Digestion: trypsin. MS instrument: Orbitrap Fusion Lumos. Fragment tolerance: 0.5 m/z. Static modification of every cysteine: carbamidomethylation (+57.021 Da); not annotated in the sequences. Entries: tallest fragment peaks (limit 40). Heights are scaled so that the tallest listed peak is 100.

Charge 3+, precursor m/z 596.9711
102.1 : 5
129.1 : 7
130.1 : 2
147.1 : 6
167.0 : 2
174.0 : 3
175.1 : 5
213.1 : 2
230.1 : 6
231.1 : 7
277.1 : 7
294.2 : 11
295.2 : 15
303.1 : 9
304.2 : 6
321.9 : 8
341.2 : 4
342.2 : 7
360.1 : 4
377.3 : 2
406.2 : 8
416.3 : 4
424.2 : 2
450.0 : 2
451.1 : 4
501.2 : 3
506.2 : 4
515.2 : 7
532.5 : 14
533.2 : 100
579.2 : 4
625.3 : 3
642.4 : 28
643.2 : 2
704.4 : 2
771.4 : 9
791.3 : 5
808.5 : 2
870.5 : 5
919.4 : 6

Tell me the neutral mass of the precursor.
1787.891 Da, found by subtracting 1.00728 from the m/z and multiplying the difference by 3.

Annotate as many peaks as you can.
{"y1": 175.1, "b2-17": 213.1, "b2": 230.1, "y2": 303.1, "y5^2": 321.9, "b3-18": 341.2, "b3-17": 342.2, "y3": 416.3, "b14-18^3": 533.2, "y5-17": 625.3, "y5": 642.4, "y5 isotope": 643.2, "b6": 704.4, "y6": 771.4, "b7": 791.3, "y7": 870.5, "b8": 919.4}

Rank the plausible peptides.
KTEESESQVEPEIKR, 0.99

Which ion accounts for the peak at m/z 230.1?
The peak at m/z 230.1 belongs to b2, i.e. the first 2 residues (KT), charge 1+.